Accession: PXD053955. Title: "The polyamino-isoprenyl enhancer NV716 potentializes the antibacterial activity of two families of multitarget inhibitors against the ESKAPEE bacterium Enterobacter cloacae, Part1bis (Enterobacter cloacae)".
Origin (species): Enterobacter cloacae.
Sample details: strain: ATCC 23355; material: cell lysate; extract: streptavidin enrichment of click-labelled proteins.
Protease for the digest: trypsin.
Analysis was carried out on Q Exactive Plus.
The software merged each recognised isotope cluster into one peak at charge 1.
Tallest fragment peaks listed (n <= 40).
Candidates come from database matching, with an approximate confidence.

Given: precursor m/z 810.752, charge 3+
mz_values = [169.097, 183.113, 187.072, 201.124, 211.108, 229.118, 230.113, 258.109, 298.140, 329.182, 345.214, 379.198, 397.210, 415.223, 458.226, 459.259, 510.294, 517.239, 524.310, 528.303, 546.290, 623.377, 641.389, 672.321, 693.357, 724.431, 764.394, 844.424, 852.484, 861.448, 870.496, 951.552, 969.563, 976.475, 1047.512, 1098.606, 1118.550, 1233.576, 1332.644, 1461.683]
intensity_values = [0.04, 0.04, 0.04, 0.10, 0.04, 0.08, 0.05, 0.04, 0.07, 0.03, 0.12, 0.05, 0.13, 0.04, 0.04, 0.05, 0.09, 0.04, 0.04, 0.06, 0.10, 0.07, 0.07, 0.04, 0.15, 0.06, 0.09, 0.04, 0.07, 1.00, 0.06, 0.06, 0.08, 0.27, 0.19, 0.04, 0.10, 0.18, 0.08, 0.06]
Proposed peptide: EVSVLLTQVEVDAADPAFSNPTK (very strong, 99%)
Chemical formula: C107H172N26O38
Calculated mass: 2429.2326 Da
Explained intensity: 96%
Bonds covered: 17 of 22
Order not fixed by the main ion series: E1-V2, S3-V4, T7-Q8, P21-K23
Peak labels: 169.097 internal PA, 187.072 internal DA, 201.124 a2, 211.108 b2-H2O, 229.118 b2, 230.113 internal TQ, 258.109 internal DAA, 298.140 b3-H2O, 329.182 internal TQV, 345.214 y3, 397.210 b4-H2O, 415.223 b4, 458.226 internal TQVE, 459.259 y4, 510.294 b5-H2O, 517.239 internal PAFSN, 528.303 b5, 546.290 y5, 623.377 b6-H2O, 641.389 b6, 693.357 y6, 724.431 b7-H2O, 764.394 y7, 844.424 y8-NH3, 852.484 b8-H2O, 861.448 y8, 870.496 b8, 951.552 b9-H2O, 969.563 b9, 976.475 y9, 1047.512 y10, 1098.606 b10, 1118.550 y11, 1233.576 y12, 1332.644 y13, 1461.683 y14